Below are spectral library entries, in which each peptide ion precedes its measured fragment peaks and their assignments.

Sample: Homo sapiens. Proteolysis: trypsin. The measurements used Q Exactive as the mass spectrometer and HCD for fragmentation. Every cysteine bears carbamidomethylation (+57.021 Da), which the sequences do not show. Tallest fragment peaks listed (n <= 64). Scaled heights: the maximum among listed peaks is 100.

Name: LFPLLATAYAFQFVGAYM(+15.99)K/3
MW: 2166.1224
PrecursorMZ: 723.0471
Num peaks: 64
101.07 6 Q immonium
103.06 2
120.08 100 F immonium
129.10 5 y_1-H2O
130.09 3 y_1-NH3
136.08 22 Y immonium
147.11 5 y_1
165.10 4
183.15 10 int PL-CO
191.12 4 int AF-CO
207.11 3 int AY-CO
211.14 13 int PL
219.11 3 int AF
219.15 4
230.08 2
230.15 4 y_2-CH4SO
233.17 39 a_2
235.11 3 int AY
261.16 24 b_2
276.14 13 int FQ
282.18 2
292.13 4 int GAY
294.15 10 y_2
302.41 2
311.11 2 int YM(+15.99)
324.23 9 int PLL
347.17 2 int AFQ
358.21 3 b_3
363.21 2
365.22 2
375.24 6
393.21 4 y_3-CH4SO
395.27 7 int PLLA
401.23 3
407.19 2 int ATAY
408.23 5
439.17 2 int GAYM(+15.99)
457.21 6 y_3
464.25 2 y_4-CH4SO
471.23 3
478.30 5
486.24 2
496.31 2 int PLLAT
521.27 14 y_5-CH4SO
528.25 4 y_4
549.34 5
567.35 6 int PLLATA
585.27 18 y_5
620.34 7 y_6-CH4SO
684.34 8 y_6
712.41 2
730.42 4
767.41 7 y_7-CH4SO
783.44 4
801.45 6
825.42 4
831.41 8 y_7
878.44 2
924.49 4
942.44 2 y_8-NH3
959.47 2 y_8
1037.57 2
1106.54 2 y_9
1185.64 2
Confidence: 99%

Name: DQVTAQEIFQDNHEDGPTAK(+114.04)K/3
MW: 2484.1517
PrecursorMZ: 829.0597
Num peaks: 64
101.07 4 Q immonium
115.05 2
120.08 3 F immonium
123.08 2
129.07 4
129.10 4 y_1-H2O
133.06 30
145.10 3 int TA-CO
147.11 5 y_1
149.07 2
173.09 3 int TA
183.11 3 int VT-H2O
200.10 3 int AQ
201.12 5 int VT
209.06 5
216.10 4 a_2
218.43 10
226.08 9 b_2-H2O
227.07 17 b_2-NH3
244.09 100 b_2
258.11 4 int QE
297.16 2
298.14 4
301.15 2 int TAQ
302.40 3
329.15 3 int AQE
343.16 14 b_3
371.19 4 int QEI
371.24 2 y_2-H2O
389.25 13 y_2
391.16 3 int FQD
409.17 2
426.20 6 b_4-H2O
430.19 5 int TAQE
444.21 3 b_4
460.29 4 y_3
497.24 4 b_5-H2O
543.28 2
658.39 3 y_5
715.41 16 y_6
718.83 3 y_12-NH3²⁺
783.85 2
800.88 7 y_13²⁺
801.37 8 y_13²⁺+i
857.42 8 y_14²⁺
912.93 2 y_15-H2O²⁺
913.43 3 y_15-NH3²⁺
921.94 6 y_15²⁺
959.48 3 y_8
968.45 3
968.94 3
977.45 7 y_16-NH3²⁺
985.97 3 y_16²⁺
999.45 2
1012.48 2 y_17-H2O²⁺
1021.48 7 y_17²⁺
1063.50 5 y_18-NH3²⁺
1072.01 12 y_18²⁺
1096.54 3 y_9
1121.55 6 y_19²⁺
1210.58 4 y_10
1325.61 3 y_11
1436.64 3 y_12-NH3
1600.73 4 y_13
Confidence: 99%

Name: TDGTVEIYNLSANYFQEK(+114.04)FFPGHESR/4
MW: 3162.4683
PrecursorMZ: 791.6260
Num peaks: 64
101.07 5 Q immonium
110.07 6 H immonium
120.08 29 F immonium
129.07 10
131.08 5 int GT-CO
136.08 84 Y immonium
145.10 5
159.08 7 int GT
171.08 16
173.13 5 int TV-CO
175.12 8 y_1
183.11 5 int TV-H2O
187.14 6
189.09 14 a_2
197.13 5
200.14 10 int NL-CO
201.12 12 int TV
215.14 15 int EI-CO
217.08 22 b_2
228.13 5 int NL
229.12 16 int VE
240.13 11
243.13 7 int EI
249.16 8 int IY-CO
250.12 8 int YN-CO
256.09 9 b_3-H2O
262.15 18 y_2
273.12 5 int SAN
274.10 13 b_3
277.16 6 int IY
278.11 26 int YN
292.13 5
329.15 5
339.13 7
341.67 11 y_6²⁺
357.14 21 b_4-H2O
369.18 5
375.15 9 b_4
387.19 6 int GTVE
391.20 17 y_3
438.20 5
456.21 9 b_5-H2O
528.25 7 y_4
585.26 11
603.26 9 b_6
682.33 100 y_6
698.34 8 b_7-H2O
716.35 6 b_7
729.35 5 y_11-H2O²⁺
729.85 6 y_11-NH3²⁺
794.38 5
811.89 12 y_12²⁺
829.40 24 y_7
893.42 5 y_13²⁺
950.44 6 y_14²⁺
965.50 6
976.47 22 y_8
985.96 6 y_15²⁺
1029.48 15 y_16²⁺
1086.02 5 y_17²⁺
1086.52 7 y_17²⁺+i
1218.60 8 y_9
1347.65 7 y_10
1475.71 6 y_11
Confidence: 99%